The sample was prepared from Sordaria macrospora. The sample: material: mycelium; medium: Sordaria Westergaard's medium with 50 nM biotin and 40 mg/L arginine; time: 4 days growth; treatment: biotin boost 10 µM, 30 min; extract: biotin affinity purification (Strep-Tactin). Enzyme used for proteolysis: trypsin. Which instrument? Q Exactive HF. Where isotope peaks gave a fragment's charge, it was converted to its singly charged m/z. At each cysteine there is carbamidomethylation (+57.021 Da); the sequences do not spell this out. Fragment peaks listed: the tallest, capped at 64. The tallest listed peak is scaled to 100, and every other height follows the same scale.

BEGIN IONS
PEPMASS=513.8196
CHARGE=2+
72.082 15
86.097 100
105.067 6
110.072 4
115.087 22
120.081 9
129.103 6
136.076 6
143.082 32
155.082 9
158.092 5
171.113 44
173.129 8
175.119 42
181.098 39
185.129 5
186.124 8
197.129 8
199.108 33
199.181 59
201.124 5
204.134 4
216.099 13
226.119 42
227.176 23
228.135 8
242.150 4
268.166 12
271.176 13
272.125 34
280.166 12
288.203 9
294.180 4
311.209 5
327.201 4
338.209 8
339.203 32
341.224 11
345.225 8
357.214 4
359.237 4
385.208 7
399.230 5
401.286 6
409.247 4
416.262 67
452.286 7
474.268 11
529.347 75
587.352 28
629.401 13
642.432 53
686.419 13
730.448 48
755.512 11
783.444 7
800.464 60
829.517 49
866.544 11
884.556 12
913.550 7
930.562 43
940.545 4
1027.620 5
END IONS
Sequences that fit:
1. IINVLEAVR: 0.99
PTMs: none
Calculated mass: 1025.6233 Da
Precursor error: +1.3 ppm
Matched intensity: 31%
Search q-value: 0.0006
Species: Sordaria macrospora
Ions assigned:
- 175.119: y1
- 345.225: y3
- 474.268: y4
- 587.352: y5
- 294.180: y5^2+
- 686.419: y6
- 800.464: y7
- 913.550: y8
- 227.176: b2
- 158.092: y1-NH3
- 783.444: y7-NH3
- 199.181: a2
- 327.201: int(INV)
- 72.082: Imm-V
- 86.097: Imm-L/I